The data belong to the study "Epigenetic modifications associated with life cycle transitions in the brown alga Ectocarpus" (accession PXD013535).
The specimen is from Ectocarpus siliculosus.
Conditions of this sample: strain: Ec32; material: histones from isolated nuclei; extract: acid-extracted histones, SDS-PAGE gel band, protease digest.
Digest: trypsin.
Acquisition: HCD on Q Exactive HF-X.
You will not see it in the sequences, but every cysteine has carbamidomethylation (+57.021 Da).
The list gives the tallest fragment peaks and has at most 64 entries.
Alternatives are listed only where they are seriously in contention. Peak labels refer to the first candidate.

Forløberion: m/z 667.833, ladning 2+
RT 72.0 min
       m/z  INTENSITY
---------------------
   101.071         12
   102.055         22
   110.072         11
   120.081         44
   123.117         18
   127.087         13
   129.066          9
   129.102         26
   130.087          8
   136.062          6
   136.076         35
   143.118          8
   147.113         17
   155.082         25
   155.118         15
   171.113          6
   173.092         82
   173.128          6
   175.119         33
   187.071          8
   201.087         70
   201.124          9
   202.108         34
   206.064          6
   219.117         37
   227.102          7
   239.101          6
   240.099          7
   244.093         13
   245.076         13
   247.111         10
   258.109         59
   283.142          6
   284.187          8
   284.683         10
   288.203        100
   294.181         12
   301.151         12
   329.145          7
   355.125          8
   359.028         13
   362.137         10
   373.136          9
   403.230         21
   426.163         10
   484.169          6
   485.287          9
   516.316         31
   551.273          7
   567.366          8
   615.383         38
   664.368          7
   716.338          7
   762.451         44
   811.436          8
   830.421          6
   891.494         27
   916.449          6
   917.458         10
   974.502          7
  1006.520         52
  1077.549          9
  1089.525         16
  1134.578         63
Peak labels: 175.12 y1, 288.20 y2, 403.23 y3, 516.32 y4, 615.38 y5, 762.45 y6, 891.49 y7, 1006.52 y8, 1077.55 y9, 1134.58 y10, 201.09 b2, 258.11 b3, 329.15 b4, 240.10 b3-18, 426.16 b5-18, 173.09 a2, 301.15 a4, 101.07 int GA-28, 129.07 int GA, 187.07 int EG, 244.09 int GAD, 245.08 int DE, 373.14 int EGAD, 102.06 imm(E), 120.08 imm(F)
Hits: {"AEGADEFVLDLR": "99%"}
Chemical formula: C58H91N15O21
Theoretical neutral mass: 1333.6514 Da
Matched intensity: 63%
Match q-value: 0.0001
Protein: Tail specific protease domain-containing protein (Esi_0036_0062, D8LLB8)
Protein positions: 1228-1239
Precursor neutral mass: 1333.651 Da
Another precursor seems to contribute: M(ox)VDYFLQEFK/2 at m/z 668.32, with 147.11 y1, 247.11 b2, 294.18 y2, 362.14 b3, 664.37 y5, 811.44 y6, 974.50 y7, 1089.53 y8